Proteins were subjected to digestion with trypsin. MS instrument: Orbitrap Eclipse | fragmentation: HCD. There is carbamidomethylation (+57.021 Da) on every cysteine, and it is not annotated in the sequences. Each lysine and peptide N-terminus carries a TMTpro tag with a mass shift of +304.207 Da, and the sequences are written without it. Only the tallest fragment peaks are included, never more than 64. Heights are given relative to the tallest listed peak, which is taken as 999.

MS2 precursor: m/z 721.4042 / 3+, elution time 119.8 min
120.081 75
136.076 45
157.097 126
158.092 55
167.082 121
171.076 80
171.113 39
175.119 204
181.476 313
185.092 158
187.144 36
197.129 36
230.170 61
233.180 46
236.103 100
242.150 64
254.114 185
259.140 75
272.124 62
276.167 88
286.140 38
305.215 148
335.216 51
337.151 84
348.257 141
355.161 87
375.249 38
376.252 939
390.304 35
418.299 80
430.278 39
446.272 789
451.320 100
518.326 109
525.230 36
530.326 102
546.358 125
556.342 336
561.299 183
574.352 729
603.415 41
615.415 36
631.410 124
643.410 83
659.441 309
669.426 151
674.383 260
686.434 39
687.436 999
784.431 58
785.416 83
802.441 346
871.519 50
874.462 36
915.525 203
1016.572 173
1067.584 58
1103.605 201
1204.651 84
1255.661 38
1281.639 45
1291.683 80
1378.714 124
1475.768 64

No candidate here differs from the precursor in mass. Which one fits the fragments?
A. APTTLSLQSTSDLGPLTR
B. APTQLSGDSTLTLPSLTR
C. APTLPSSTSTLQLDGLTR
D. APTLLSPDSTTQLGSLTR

Candidate C. Matching b and y ions: 4 for A, 4 for B, 17 for C and 6 for D.

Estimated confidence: 0.99
Interpreted peaks:
157.097 → internal PS-CO
158.092 → y1-NH3
167.082 → internal PS-H2O
171.113 → internal GL
175.119 → y1
185.092 → internal PS
242.150 → internal LQ
254.114 → internal PSS-H2O
259.140 → y2-NH3
272.124 → internal PSS
276.167 → y2
286.140 → internal LDG
305.215 → intact tag
348.257 → a1
376.252 → b1
446.272 → y4
546.358 → a3
556.342 → b3-H2O
561.299 → y5
574.352 → b3
659.441 → a4
669.426 → b4-H2O
674.383 → y6
687.436 → b4
784.431 → y7-H2O
785.416 → y7-NH3
802.441 → y7
871.519 → b6
915.525 → y8
1016.572 → y9
1103.605 → y10
1204.651 → y11
1291.683 → y12
1378.714 → y13
1475.768 → y14